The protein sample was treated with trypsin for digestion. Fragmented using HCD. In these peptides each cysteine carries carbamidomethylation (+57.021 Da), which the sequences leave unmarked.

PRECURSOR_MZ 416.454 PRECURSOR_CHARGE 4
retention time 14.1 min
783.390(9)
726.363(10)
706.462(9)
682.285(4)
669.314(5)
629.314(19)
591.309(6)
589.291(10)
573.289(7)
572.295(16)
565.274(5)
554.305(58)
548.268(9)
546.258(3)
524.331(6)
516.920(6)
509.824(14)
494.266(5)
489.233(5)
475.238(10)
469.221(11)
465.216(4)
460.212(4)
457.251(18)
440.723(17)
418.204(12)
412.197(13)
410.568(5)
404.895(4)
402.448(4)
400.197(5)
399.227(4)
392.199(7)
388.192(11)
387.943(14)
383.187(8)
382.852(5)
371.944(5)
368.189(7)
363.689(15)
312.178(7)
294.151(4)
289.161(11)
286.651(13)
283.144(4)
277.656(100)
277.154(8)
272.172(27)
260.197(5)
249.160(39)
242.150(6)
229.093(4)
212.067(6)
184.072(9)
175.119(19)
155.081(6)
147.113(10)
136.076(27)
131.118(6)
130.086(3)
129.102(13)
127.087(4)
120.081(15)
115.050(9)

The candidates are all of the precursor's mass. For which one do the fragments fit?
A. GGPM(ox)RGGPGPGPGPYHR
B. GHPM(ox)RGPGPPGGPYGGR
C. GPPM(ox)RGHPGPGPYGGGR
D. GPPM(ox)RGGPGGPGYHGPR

A. Per candidate, the matched b and y ions number 16 for A, 2 for B, 3 for C and 9 for D.

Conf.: firm, 99%
Interpreted peaks: 115.05 = b2, 136.08 = immonium Y, 175.12 = y1, 286.65 = y4++, 294.15 = y8+++, 312.18 = y2, 363.69 = y6++, 387.94 = y15++++, 388.19 = y15++++ isotope, 392.20 = y7++, 412.20 = precursor-NH3++++, 440.72 = y8++, 460.21 = b11-H2O++, 469.22 = b11++, 475.24 = y3, 516.92 = y15+++, 546.26 = b13++, 572.30 = y4, 629.31 = y5, 726.36 = y6, 783.39 = y7